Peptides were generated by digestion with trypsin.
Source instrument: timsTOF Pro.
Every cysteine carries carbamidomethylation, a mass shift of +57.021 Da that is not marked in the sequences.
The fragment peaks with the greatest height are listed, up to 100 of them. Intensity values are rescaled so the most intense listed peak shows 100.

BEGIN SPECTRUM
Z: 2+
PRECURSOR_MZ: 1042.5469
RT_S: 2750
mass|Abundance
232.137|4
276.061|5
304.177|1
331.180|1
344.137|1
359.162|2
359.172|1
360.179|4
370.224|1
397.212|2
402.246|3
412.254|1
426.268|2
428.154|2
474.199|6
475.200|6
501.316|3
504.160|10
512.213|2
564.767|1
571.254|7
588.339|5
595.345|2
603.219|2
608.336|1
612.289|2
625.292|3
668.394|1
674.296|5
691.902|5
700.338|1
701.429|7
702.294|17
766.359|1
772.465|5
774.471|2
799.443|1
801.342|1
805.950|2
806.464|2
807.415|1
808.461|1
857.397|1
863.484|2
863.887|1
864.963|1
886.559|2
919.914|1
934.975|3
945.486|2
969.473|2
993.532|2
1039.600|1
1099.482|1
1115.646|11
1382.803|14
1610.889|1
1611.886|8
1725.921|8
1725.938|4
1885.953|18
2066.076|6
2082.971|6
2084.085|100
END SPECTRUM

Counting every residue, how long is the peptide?
The peptide has 20 residues.

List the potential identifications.
VVCDPMPGLETLALSVVAGR - 0.99

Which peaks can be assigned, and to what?
y2 232.137
y4 402.246
y5 501.316
y6 588.339
y7 701.429
y8 772.465
y11 1115.646
y14 1382.803
y14^2+ 691.902
y16 1610.889
y16^2+ 805.950
y17 1725.921
y18 1885.953
b3 359.172
b4 474.199
b5 571.254
b6 702.294
y18-NH3^2+ 934.975
a3 331.180
a6 674.296
precursor 2084.085
internal-CDPM 504.160

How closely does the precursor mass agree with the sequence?
Theoretical m/z = 1042.5476, thus error = -0.6 ppm.

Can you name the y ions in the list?
y2, y4, y5, y6, y7, y8, y11, y14, y16, y17 and y18.

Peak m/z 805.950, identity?
m/z 805.950 = y16^2+; the last 16 residues (PMPGLETLALSVVAGR), charge 2+.